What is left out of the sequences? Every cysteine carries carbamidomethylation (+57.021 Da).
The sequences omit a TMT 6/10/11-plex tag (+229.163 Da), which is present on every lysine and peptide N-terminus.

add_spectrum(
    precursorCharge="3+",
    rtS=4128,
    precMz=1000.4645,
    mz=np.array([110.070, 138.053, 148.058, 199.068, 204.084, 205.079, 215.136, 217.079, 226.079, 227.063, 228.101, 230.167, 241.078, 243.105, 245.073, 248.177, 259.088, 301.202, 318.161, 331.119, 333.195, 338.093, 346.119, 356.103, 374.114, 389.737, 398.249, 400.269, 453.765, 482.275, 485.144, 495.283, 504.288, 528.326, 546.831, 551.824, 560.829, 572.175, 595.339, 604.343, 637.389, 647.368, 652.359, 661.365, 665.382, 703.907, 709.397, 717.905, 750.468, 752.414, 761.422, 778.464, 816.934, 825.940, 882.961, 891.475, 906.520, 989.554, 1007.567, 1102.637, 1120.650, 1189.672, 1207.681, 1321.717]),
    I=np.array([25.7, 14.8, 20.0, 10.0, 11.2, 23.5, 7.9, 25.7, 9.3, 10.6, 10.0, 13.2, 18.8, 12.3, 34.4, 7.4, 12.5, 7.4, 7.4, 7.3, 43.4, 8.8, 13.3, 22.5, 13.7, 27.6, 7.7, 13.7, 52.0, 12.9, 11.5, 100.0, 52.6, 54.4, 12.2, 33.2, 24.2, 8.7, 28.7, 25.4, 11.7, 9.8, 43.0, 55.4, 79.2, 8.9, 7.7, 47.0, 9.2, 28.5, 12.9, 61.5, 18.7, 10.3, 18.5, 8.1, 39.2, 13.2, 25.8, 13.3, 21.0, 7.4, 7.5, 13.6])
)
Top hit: AVQHLQTISNLSENQASEEEDELGE (99%)
PTMs: only the fixed ones; Cleavages seen: 17 of 24; From protein: Protein phosphatase 1 regulatory subunit 1B (Ppp1r1b, Q60829); Specificity: one end was not made by the enzyme
Fragment matches: y1 (148.058); y2 (205.079); y3 (318.161); b1 (301.202); b2 (400.269); b3 (528.326); b4 (665.382); b4 2+ (333.195); b5 (778.464); b5 2+ (389.737); b6 (906.520); b6 2+ (453.765); b7 (1007.567); b7 2+ (504.288); b8 (1120.650); b8 2+ (560.829); b9 (1207.681); b9 2+ (604.343); b10 (1321.717); b10 2+ (661.365); b11 2+ (717.905); b12 2+ (761.422); b13 2+ (825.940); b14 2+ (882.961); b4-H2O (647.368); b7-H2O (989.554); b7-H2O 2+ (495.283); b8-H2O (1102.637); b8-H2O 2+ (551.824); b9-H2O (1189.672); b9-H2O 2+ (595.339); b10-H2O 2+ (652.359); b11-NH3 2+ (709.397); b12-H2O 2+ (752.414); b13-H2O 2+ (816.934); a4 (637.389); a5 (750.468); internal-SE-H2O (199.068); internal-TI (215.136); internal-SE (217.079); internal-ED-H2O (227.063); internal-EE-H2O (241.078); internal-NQ (243.105); internal-ED (245.073); internal-EE (259.088); internal-SEN (331.119); internal-SEE (346.119); internal-EED-H2O (356.103); internal-EED (374.114); immonium H (110.070); whole tag (230.167)

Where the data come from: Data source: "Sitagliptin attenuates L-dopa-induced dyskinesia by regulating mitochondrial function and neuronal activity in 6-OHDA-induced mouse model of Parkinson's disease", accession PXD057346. Source organism: Mus musculus. Sample conditions: run type: fraction series; material: striatum; mixed conditions: vehicle + L-dopa and sitagliptin + L-dopa; fraction: fraction 05. The digestion used trypsin. These are HCD spectra acquired on Orbitrap Exploris 240.